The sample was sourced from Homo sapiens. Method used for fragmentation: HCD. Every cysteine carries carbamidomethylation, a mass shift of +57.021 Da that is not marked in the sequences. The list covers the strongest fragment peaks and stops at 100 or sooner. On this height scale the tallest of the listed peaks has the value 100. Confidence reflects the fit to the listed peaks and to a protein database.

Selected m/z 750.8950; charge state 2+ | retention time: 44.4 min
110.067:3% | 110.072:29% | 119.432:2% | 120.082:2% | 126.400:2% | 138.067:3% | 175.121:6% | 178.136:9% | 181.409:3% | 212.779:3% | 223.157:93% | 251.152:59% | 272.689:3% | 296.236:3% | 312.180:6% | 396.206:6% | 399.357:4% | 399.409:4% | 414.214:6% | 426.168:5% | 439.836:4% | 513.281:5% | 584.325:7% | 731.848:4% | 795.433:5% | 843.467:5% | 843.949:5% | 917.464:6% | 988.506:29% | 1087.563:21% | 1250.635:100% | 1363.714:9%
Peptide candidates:
* HIYVALEEEIER	0.99
Modified residues: none
Formula: C67H105N17O22
Matched intensity: 83%
Precursor neutral mass: 1499.775 Da
Assigned peaks:
110.072,H immonium
175.121,y1
223.157,a2
251.152,b2
396.206,b3-18
414.214,b3
513.281,b4
584.325,b5
917.464,y7
988.506,y8
1087.563,y9
1250.635,y10
1363.714,y11